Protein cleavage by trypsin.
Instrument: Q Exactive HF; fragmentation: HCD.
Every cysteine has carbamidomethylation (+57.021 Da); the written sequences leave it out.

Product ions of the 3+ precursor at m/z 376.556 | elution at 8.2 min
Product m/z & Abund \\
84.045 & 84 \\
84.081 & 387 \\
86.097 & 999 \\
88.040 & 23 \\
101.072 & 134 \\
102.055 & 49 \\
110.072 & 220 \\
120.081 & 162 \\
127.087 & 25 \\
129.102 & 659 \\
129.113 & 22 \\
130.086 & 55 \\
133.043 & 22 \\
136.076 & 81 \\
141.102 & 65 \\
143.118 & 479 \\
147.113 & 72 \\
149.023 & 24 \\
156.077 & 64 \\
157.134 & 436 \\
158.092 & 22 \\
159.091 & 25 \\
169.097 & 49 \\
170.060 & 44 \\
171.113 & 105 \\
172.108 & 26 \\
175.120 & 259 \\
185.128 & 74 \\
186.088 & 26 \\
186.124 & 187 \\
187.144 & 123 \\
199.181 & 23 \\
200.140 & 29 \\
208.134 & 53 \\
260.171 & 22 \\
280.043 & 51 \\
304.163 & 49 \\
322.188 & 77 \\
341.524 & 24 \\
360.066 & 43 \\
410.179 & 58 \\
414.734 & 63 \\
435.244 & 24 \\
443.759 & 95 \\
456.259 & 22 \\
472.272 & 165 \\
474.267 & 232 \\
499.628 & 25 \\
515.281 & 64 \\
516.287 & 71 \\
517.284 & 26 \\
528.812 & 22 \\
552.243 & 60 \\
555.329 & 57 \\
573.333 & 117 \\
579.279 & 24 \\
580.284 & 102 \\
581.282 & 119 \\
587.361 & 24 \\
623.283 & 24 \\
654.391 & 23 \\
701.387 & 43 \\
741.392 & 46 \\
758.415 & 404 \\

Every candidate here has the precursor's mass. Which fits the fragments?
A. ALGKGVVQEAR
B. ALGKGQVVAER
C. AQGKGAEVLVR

B, ALGKGQVVAER. In terms of matched b and y ions, the counts are 7 for A, 12 for B and 3 for C.

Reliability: 99%
Peak labels:
y1	175.120
y2	304.163
y4	474.267
y5	573.333
y6	701.387
y7	758.415
y8(2+)	443.759
y9(2+)	472.272
y10(2+)	528.812
b2	185.128
b6	555.329
b7	654.391
y1-17	158.092
y4-18	456.259
y7-17	741.392
y8-17(2+)	435.244
a2	157.134
int(LG-28)	143.118
int(LG)	171.113
int(GQ)	186.088
int(GK)	186.124
immonium E-18	84.045
immonium K-17	84.081
immonium L/I	86.097
immonium Q	101.072
immonium E	102.055
immonium R	129.113